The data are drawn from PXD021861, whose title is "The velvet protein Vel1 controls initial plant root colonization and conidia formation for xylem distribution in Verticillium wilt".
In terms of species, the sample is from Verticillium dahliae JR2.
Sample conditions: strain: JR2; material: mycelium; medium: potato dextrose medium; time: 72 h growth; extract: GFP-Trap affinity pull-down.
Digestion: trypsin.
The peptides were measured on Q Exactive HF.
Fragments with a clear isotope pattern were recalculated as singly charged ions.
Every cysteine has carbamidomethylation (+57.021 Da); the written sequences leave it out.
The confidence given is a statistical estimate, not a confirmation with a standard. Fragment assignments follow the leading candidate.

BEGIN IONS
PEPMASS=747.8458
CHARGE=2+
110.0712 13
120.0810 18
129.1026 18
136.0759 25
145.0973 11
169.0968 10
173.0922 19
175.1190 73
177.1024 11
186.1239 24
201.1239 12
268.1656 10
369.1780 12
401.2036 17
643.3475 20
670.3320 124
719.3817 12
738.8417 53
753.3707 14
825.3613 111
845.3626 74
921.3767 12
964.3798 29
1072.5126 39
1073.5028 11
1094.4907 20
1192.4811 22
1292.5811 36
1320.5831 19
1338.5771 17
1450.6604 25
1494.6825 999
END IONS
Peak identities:
| m/z | ion |
|---|---|
| 175.1190 | y1+ |
| 670.3320 | y6+ |
| 1072.5126 | y10+ |
| 173.0922 | b2+ |
| 825.3613 | b8+ |
| 1320.5831 | b13+ |
| 1192.4811 | y11-NH3+ |
| 268.1656 | b3-H2O+ |
| 145.0973 | a2+ |
| 1292.5811 | a13+ |
| 738.8417 | prec-H2O++ |
| 1494.6825 | prec+ |
| 120.0810 | immonium F |
| 136.0759 | immonium Y |
Call: ATLDISSDFGYGAR with a sodium ion in place of a proton (+21.982 Da); the site is not settled
Chance of being right: 0.40
Could also be: none
Precursor neutral mass: 1493.677 Da